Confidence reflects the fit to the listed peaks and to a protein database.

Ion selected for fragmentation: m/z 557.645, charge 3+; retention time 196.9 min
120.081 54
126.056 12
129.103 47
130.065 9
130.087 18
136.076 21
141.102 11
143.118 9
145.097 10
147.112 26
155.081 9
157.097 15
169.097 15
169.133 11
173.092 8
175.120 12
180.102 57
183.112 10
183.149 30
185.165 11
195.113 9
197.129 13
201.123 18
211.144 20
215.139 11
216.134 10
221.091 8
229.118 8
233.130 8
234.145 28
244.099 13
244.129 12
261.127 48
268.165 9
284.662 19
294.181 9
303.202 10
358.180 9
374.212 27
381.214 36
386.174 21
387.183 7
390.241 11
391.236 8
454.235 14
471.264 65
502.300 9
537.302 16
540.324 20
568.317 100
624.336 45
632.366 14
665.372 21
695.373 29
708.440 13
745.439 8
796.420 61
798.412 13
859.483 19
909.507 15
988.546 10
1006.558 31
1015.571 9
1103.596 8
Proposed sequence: LM[+15.9949]LPPPPLTASGVFSK (prob. 0.99)
Molecular formula: C78H127N17O21S
From protein: DNA ligase 1 (LIG1, P18858)
Protein positions: 392-407
Protein's organism: Homo sapiens
Neutral mass: 1669.913 Da
Stretches of unproven order: L1-M2, G12-V13
Interpreted peaks: {"147.112": "y1 +K", "234.145": "y2 +S", "381.214": "y3 +F", "537.302": "y5 +GV", "624.336": "y6 +S", "695.373": "y7 +A", "796.420": "y8 +T", "909.507": "y9 +L", "1006.558": "y10 +P", "261.127": "b2 +LM[+15.9949]", "374.212": "b3 +L", "471.264": "b4 +P", "568.317": "b5 +P", "665.372": "b6 +P", "129.103": "y1-H2O", "130.087": "y1-NH3", "216.134": "y2-H2O", "988.546": "y10-H2O", "197.129": "b2-CH4SO", "233.130": "a2", "540.324": "a5", "145.097": "int(TA-CO)", "155.081": "int(TA-H2O)", "157.097": "int(GV)", "173.092": "int(TA)", "183.149": "int(LP-CO)", "195.113": "int(PP)", "211.144": "int(LP)", "215.139": "int(LT)", "244.129": "int(SGV)", "358.180": "int(M[+15.9949]LP)", "502.300": "int(PPPPL)", "120.081": "imm(F)"}

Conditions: This sample is of Homo sapiens origin. Protease: trypsin. Peptides were fragmented with HCD.